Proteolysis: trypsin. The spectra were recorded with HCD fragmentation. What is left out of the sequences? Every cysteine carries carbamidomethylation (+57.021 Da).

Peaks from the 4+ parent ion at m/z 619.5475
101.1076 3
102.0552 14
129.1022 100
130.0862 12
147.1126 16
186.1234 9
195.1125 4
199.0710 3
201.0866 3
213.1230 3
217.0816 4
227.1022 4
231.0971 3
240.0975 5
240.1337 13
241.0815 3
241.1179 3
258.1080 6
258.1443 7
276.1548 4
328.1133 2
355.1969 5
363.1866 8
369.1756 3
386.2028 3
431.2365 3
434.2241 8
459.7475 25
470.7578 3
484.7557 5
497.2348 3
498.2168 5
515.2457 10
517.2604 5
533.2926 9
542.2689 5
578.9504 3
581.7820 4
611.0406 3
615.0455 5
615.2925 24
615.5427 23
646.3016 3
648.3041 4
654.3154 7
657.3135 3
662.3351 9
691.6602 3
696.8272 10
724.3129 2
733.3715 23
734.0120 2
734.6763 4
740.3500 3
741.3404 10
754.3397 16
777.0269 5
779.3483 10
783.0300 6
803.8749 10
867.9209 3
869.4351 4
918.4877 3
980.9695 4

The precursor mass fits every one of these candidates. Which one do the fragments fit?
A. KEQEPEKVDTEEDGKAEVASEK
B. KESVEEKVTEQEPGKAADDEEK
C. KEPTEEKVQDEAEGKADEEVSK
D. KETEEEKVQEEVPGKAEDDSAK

Candidate A, KEQEPEKVDTEEDGKAEVASEK. Matched b and y ions stand at 33 for A, 6 for B, 8 for C and 4 for D.

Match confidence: confident, 99%
Marked peaks: 147.11 -> y1 | 276.15 -> y2 | 363.19 -> y3 | 434.22 -> y4 | 533.29 -> y5 | 662.34 -> y6 | 733.37 -> y7 | 431.24 -> y8++ | 918.49 -> y9 | 459.75 -> y9++ | 517.26 -> y10++ | 581.78 -> y11++ | 646.30 -> y12++ | 696.83 -> y13++ | 754.34 -> y14++ | 803.87 -> y15++ | 867.92 -> y16++ | 578.95 -> y16+++ | 980.97 -> y18++ | 654.32 -> y18+++ | 783.03 -> y21+++ | 258.14 -> b2 | 386.20 -> b3 | 515.25 -> b4 | 741.34 -> b6 | 869.44 -> b7 | 484.76 -> b8++ | 542.27 -> b9++ | 657.31 -> b11++ | 779.35 -> b13++ | 648.30 -> b17+++ | 734.01 -> b20+++ | 777.03 -> b21+++ | 129.10 -> y1-H2O | 130.09 -> y1-NH3 | 240.13 -> b2-H2O | 241.12 -> b2-NH3 | 369.18 -> b3-NH3 | 497.23 -> b4-H2O | 498.22 -> b4-NH3 | 724.31 -> b6-NH3 | 101.11 -> a1 | 615.05 -> precursor-H2O++++ | 615.29 -> precursor-NH3++++ | 186.12 -> int(GK) | 199.07 -> int(DT-H2O) | 201.09 -> int(AE) | 217.08 -> int(DT) | 227.10 -> int(EP) | 231.10 -> int(TE) | 240.10 -> int(EQ-H2O) | 258.11 -> int(EQ) | 355.20 -> int(PEK) | 102.06 -> imm E | 615.54 -> precursor-NH3++++ 13C